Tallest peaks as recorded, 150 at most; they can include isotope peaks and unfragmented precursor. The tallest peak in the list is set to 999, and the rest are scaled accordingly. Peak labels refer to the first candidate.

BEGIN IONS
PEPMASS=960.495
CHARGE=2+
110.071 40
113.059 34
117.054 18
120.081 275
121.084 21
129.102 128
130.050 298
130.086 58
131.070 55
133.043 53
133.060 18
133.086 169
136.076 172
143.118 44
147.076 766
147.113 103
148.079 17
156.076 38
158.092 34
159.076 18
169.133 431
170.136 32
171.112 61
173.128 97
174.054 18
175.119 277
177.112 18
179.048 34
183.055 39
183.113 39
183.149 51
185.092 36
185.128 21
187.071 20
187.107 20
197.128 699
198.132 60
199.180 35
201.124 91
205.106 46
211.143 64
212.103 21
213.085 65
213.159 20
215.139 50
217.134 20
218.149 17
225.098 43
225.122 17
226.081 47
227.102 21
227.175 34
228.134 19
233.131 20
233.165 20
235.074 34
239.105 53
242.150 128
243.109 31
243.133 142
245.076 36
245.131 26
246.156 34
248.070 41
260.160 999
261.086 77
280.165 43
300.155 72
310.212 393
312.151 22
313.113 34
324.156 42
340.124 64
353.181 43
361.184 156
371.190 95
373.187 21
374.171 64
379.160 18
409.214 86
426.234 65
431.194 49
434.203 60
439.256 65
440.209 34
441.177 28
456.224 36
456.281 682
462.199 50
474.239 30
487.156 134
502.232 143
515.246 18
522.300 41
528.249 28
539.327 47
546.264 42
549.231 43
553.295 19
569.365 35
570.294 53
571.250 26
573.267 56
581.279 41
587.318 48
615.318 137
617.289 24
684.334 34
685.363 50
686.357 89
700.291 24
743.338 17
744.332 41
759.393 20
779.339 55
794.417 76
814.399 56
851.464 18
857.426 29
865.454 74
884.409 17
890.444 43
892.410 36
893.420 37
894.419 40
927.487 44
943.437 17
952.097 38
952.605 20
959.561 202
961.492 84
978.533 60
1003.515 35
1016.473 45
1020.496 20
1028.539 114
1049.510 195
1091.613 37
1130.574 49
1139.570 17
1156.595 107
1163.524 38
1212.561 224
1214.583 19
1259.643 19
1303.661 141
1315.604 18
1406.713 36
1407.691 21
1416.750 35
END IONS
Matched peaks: 147.076 (y1); 260.160 (y2); 456.281 (y4); 569.365 (y5); 242.150 (b3); 371.190 (b4); 502.232 (b5); 615.318 (b6); 686.357 (b7); 1016.473 (b10); 130.050 (y1-NH3); 243.133 (y2-NH3); 439.256 (y4-NH3); 1130.574 (y10-NH3); 353.181 (b4-H2O); 884.409 (b9-H2O); 474.239 (a5); 587.318 (a6); 300.155 (int GLE); 310.212 (int LPV); 374.171 (int LEM); 431.194 (int GLEM); 120.081 (immonium F); 121.084 (immonium F 13C); 148.079 (y1 13C)
Match: AGLEMIASENFTSLPVLQ, 0.99
Modified residues: none
Theoretical neutral mass: 1918.9710 Da
Backbone bonds with an ion: 10 of 17
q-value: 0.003
Termini: one end was not made by the enzyme

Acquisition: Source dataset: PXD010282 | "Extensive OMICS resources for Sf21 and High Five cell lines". Organisms in this study: Spodoptera frugiperda and Trichoplusia ni. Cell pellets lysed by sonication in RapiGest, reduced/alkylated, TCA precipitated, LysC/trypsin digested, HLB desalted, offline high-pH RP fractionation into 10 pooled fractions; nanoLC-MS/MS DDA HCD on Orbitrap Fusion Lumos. The protease here was trypsin. Charge deconvolution was applied to those fragments whose charge was readable.